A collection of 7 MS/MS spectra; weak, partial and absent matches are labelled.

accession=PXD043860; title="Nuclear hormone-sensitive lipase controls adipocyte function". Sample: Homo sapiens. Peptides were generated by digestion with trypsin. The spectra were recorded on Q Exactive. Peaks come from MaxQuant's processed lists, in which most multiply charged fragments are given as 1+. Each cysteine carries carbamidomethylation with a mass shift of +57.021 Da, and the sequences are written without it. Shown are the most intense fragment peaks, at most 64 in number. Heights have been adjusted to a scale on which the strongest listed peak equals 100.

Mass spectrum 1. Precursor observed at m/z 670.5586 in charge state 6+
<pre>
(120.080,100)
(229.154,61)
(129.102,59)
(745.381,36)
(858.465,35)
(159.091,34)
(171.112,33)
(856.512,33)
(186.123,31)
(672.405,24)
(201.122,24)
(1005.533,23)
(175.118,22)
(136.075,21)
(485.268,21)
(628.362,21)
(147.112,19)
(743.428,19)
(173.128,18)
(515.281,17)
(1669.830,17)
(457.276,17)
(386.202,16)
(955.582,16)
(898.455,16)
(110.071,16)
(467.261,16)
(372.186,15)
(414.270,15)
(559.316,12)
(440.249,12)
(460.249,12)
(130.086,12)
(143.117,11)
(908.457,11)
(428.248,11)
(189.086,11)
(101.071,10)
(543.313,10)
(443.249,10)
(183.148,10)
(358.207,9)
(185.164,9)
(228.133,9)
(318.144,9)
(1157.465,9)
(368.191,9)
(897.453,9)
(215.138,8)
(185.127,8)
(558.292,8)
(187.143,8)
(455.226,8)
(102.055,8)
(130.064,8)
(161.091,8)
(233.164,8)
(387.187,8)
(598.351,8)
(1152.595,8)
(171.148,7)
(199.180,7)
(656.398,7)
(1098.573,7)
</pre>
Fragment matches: -
Plausible peptides: none found

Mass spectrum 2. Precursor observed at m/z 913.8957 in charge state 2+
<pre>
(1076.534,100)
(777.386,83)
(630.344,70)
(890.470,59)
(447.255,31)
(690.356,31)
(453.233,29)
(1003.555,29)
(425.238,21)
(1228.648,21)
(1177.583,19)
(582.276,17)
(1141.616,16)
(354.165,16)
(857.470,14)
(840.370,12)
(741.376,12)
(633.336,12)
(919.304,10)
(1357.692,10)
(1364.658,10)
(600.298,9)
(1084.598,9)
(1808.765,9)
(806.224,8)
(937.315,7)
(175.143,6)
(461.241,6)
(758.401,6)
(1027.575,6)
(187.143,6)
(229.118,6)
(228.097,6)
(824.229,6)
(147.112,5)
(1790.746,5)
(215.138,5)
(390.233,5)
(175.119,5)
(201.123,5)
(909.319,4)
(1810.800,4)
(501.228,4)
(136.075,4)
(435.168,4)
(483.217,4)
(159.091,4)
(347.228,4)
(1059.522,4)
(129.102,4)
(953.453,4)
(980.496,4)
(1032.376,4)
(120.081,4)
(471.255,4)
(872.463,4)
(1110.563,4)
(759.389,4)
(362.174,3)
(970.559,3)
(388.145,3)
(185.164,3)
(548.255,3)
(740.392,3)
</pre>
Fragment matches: -
Plausible peptides: none found

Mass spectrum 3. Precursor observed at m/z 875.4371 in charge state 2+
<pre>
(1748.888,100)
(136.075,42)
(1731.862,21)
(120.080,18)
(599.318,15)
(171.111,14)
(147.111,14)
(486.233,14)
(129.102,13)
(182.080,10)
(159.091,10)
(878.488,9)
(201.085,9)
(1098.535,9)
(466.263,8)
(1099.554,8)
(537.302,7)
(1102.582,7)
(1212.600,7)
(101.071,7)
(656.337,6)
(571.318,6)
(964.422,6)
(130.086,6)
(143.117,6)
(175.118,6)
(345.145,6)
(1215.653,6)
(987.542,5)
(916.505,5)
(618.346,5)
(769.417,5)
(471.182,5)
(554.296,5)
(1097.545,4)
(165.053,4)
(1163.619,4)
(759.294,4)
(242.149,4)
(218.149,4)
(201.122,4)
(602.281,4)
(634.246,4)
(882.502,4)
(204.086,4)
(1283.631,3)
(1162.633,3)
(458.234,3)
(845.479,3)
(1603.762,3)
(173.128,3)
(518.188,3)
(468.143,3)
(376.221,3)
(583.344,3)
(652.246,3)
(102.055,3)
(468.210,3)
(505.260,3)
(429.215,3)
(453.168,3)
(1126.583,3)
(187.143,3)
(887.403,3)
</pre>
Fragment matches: 101.071 (immonium Q) | 102.055 (immonium E) | 120.080 (immonium F) | 129.102 (y1-H2O) | 130.086 (y1-NH3) | 147.111 (y1) | 201.122 (y2-NH3) | 218.149 (y2) | 376.221 (y4) | 505.260 (y5) | 618.346 (y6) | 759.294 (b7) | 878.488 (y8) | 1162.633 (y11) | 1603.762 (b15)
Plausible peptides: {"(pyro)-QFAEENGLLFLEASAK": "fairly high, 85%"}
Bonds covered: 8 of 15

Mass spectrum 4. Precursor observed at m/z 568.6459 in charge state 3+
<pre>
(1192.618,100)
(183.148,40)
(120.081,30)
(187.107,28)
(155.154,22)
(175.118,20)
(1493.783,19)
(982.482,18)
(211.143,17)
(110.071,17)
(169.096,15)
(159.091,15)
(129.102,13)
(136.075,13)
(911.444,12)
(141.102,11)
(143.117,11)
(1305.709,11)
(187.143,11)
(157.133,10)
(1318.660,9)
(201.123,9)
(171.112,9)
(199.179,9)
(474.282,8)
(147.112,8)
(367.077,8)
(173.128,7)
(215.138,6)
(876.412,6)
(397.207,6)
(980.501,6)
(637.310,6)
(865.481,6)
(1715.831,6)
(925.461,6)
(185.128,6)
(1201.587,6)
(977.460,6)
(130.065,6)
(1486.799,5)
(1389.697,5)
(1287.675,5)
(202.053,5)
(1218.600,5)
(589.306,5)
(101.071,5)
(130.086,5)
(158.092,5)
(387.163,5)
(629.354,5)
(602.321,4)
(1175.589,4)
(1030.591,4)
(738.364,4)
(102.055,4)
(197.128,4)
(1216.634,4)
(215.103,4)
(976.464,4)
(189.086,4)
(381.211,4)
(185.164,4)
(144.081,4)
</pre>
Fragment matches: -
Plausible peptides: no confident match

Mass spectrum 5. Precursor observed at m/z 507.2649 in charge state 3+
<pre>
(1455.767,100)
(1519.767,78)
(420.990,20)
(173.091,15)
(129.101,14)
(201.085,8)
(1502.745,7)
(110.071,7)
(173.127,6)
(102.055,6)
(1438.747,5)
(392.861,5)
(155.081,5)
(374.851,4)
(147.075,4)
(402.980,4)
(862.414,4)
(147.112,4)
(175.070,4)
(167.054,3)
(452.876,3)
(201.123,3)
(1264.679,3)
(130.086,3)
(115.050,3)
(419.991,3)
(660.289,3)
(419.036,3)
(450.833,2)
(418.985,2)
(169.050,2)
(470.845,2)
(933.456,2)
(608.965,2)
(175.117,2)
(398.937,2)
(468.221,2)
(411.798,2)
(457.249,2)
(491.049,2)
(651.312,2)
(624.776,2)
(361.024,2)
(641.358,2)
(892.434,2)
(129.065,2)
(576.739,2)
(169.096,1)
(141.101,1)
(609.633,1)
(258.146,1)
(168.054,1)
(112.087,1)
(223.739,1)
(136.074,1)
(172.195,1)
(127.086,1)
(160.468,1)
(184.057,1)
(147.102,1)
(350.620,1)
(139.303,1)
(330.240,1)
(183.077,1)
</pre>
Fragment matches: -
Plausible peptides: no reliable match

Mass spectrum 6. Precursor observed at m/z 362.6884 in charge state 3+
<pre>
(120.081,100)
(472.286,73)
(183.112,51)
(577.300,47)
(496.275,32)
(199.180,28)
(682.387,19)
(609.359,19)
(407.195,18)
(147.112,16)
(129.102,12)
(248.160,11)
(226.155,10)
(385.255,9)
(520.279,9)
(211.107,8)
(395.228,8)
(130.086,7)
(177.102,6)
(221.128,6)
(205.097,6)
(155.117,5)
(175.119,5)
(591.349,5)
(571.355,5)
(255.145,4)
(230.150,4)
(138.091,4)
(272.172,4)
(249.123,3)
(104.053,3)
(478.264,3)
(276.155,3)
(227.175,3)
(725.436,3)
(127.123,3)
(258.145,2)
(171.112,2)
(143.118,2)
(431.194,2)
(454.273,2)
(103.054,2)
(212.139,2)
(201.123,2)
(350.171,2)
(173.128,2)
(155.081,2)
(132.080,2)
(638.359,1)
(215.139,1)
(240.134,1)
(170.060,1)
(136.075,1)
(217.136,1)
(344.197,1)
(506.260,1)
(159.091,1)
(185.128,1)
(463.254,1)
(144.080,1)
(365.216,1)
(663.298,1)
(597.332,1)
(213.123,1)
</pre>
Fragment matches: -
Plausible peptides: no confident match

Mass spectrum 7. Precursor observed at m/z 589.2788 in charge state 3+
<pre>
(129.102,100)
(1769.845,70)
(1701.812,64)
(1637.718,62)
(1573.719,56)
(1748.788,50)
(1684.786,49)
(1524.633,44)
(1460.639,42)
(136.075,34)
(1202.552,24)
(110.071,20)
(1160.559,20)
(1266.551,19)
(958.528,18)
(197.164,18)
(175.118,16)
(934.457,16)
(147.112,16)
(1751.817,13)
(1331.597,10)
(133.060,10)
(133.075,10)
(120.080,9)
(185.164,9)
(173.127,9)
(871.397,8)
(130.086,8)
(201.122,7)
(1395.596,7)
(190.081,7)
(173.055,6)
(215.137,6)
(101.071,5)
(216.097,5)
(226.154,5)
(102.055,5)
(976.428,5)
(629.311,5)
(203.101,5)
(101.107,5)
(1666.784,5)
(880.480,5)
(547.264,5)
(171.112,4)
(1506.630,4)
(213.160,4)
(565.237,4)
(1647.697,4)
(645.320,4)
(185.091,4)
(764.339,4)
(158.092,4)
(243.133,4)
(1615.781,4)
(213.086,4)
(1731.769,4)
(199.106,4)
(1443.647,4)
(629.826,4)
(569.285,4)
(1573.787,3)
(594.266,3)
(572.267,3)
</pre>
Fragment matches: 101.107 (a1) | 102.055 (immonium E) | 158.092 (y1-NH3) | 175.118 (y1) | 565.237 (y4) | 1202.552 (y10-CH4SO) | 1266.551 (y10) | 1331.597 (y11-CH4SO) | 1395.596 (y11) | 1460.639 (y12-CH4SO) | 1506.630 (y12-H2O) | 1524.633 (y12) | 1573.719 (y13-CH4SO) | 1637.718 (y13)
Plausible peptides: {"KIEEVRDAMENEM(ox)R": "medium, 80%", "KIEEVRDAM(ox)ENEMR": "very low, 10%"}
These differ only in where the modification sits.